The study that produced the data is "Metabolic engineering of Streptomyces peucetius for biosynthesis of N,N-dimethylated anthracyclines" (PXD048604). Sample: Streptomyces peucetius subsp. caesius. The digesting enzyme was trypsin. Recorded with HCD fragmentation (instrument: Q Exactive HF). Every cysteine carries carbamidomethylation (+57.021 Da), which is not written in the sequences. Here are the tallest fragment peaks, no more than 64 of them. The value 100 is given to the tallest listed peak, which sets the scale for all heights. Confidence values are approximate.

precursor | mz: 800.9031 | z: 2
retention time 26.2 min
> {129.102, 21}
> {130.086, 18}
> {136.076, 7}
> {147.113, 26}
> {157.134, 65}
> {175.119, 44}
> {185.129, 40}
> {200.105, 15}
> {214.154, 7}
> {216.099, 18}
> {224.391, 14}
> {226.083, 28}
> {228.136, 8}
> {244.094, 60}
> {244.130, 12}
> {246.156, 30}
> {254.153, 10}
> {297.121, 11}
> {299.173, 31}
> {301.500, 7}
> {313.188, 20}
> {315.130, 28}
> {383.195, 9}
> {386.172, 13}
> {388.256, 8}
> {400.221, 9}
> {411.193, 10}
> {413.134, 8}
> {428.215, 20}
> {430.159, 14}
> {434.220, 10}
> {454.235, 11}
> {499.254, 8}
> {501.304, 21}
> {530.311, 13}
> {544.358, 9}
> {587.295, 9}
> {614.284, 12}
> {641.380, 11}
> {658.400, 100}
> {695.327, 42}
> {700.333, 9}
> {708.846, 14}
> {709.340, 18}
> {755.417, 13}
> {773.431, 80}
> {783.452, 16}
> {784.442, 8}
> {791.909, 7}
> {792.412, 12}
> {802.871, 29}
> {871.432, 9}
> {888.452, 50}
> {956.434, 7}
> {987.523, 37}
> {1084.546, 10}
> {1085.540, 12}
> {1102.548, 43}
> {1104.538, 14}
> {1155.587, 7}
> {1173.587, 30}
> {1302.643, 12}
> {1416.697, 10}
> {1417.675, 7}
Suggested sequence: ALNEADVDN(deam)NRGALK
Match confidence: 98%
Modified residues: deamidation on N9 | Chemical formula: C65H109N21O26 | Calculated mass: 1599.7853 Da | Backbone bonds with an ion: 11 of 14 | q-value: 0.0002 | Protein's organism: Streptomyces peucetius | Measured neutral mass: 1599.792 Da | Residues whose order the peaks leave open: A1-L2, G12-L14
Fragment annotation: {"y1-H2O": 129.102, "y1-NH3": 130.086, "y1": 147.113, "a2": 157.134, "b2": 185.129, "internal NE-CO": 216.099, "internal NE-H2O": 226.083, "internal LN": 228.136, "internal NE": 244.094, "internal NEA-H2O": 297.121, "b3": 299.173, "internal NEA": 315.130, "y4": 388.256, "a4": 400.221, "b4-NH3": 411.193, "b4": 428.215, "internal NEAD": 430.159, "b5": 499.254, "y5": 544.358, "y11++": 587.295, "b6": 614.284, "y6-NH3": 641.380, "y6": 658.400, "b7-H2O": 695.327, "y13-NH3++": 700.333, "y13++": 708.846, "y7": 773.431, "parent-H2O++": 791.909, "parent-H2O++ isotope": 792.412, "y8-NH3": 871.432, "y8": 888.452, "y9": 987.523, "y10-H2O": 1084.546, "y10-NH3": 1085.540, "y10": 1102.548, "y11-H2O": 1155.587, "y11": 1173.587, "y12": 1302.643}